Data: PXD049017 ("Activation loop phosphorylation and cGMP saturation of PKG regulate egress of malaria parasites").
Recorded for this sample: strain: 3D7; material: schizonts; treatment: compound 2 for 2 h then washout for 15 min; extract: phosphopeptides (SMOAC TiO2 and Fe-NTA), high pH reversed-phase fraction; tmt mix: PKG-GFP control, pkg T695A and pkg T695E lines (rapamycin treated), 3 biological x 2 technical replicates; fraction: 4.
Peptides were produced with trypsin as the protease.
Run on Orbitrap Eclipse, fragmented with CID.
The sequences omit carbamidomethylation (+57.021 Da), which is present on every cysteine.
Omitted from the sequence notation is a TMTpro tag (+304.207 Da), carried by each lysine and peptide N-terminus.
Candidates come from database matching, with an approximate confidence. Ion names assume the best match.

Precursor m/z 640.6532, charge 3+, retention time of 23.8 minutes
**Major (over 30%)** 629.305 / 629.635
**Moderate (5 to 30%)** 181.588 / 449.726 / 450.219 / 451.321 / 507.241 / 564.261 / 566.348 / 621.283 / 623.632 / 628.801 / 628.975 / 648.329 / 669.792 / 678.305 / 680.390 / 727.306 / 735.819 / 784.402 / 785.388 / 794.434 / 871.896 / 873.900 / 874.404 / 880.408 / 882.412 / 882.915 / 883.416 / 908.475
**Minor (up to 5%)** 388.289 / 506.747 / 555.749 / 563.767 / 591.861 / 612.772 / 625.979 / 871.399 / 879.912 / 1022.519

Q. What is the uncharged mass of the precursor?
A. From (m/z − 1.00728) × 3 we get 1918.938 Da.

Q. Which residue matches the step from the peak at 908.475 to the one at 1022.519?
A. A residue mass of 114.043, that of asparagine (N), matches the observed gap of 114.044.

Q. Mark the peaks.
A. 451.321: y1 +K, 566.348: y2 +D, 680.390: y3 +N, 794.434: y4 +N, 908.475: y5 +N, 1022.519: y6 +N, 784.402: b4, 449.726: b5^2 +N, 506.747: b6^2 +N, 563.767: b7^2 +N, 628.801: y8-17^2

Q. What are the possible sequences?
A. NNNHNNNNNDK
Probability correct: 99%

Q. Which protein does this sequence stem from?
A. Uncharacterized protein (PF3D7_0108300, Q8I259), residues 2108 to 2118.

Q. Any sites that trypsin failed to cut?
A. None.

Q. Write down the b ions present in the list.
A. b4, b5, b6 and b7.

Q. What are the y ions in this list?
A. y1, y2, y3, y4, y5 and y6.